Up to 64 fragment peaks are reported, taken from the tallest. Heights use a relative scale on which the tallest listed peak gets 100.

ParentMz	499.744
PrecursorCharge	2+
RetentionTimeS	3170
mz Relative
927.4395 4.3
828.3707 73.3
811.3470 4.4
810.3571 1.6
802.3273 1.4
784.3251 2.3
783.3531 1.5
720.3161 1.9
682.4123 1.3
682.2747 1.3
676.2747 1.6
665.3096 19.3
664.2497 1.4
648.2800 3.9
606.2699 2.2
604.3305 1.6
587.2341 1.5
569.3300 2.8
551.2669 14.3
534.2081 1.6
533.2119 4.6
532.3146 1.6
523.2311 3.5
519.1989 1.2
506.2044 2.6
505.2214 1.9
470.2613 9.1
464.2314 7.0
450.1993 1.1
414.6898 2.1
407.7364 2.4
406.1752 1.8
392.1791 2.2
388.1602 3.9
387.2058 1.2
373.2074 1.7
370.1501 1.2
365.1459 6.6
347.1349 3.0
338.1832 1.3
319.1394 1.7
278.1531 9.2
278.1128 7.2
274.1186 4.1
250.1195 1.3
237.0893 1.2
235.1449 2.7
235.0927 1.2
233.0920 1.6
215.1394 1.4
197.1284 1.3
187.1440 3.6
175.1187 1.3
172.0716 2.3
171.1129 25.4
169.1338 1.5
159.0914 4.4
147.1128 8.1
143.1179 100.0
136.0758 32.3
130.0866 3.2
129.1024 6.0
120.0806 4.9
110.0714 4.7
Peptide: AVYNSWMK
ID confidence: near certain
Modifications: none | Elemental formula: C46H67N11O12S | Backbone bonds with an ion: 7 of 7 | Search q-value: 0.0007 | Protein's organism: Rattus norvegicus | Observed mass: 997.473 Da
Annotation: y1-H2O = 129.1024; y1-NH3 = 130.0866; immonium Y = 136.0758; a2 = 143.1179; y1 = 147.1128; immonium W = 159.0914; b2 = 171.1129; internal YN-CO = 250.1195; internal SW = 274.1186; internal YN = 278.1128; y2 = 278.1531; internal YNS-H2O = 347.1349; internal YNS = 365.1459; internal NSW-H2O = 370.1501; internal NSW = 388.1602; y6-NH3^2+ = 406.1752; y6^2+ = 414.6898; y3 = 464.2314; internal NSWM = 519.1989; y4 = 551.2669; y5-NH3 = 648.2800; y5 = 665.3096; y6-H2O = 810.3571; y6-NH3 = 811.3470; y6 = 828.3707; y7 = 927.4395

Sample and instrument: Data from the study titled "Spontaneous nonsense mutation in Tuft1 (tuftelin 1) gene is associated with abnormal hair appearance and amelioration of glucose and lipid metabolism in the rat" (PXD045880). Species of origin: Rattus norvegicus. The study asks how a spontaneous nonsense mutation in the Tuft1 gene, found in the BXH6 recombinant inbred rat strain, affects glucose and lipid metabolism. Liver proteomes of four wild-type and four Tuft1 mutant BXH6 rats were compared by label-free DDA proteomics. Enzyme: trypsin. The peptide ions were fragmented by HCD; the mass spectrometer was Orbitrap Exploris 480.